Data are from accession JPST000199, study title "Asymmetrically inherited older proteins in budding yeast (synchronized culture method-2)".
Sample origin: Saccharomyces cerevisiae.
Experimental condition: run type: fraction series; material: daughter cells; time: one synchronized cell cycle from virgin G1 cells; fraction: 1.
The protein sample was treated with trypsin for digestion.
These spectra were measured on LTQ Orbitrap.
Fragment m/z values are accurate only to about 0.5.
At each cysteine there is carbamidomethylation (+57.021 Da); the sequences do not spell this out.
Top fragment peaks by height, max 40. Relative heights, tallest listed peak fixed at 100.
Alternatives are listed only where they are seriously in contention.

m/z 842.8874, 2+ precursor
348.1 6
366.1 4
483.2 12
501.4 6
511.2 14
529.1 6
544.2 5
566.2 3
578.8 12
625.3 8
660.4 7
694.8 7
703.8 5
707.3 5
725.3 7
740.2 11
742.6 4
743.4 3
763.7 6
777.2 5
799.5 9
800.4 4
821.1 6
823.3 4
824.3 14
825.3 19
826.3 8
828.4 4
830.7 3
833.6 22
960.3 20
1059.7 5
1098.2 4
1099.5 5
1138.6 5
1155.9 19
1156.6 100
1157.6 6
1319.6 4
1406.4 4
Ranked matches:
  YDSYPVLTDDDTFK(+6), probability 90%
Calculated monoisotopic mass: 1683.7611 Da | Error: -0.5 ppm | Explained intensity: 55% | From protein: Trehalose synthase complex regulatory subunit TSL1 (TSL1, P38427) | Protein positions: 405-418 | Protein's organism: Saccharomyces cerevisiae | Order not shown by the fragments: Y1-D2, P5-V6, L7-K14
Marked peaks: y8 960.3; y10 1156.6; y10^2+ 578.8; y11 1319.6; y11^2+ 660.4; y12^2+ 703.8; b3 366.1; b4 529.1; b6 725.3; y10-18 1138.6; b3-18 348.1; b4-18 511.2; b6-18 707.3; precursor-18^2+ 833.6; y10 iso1 1157.6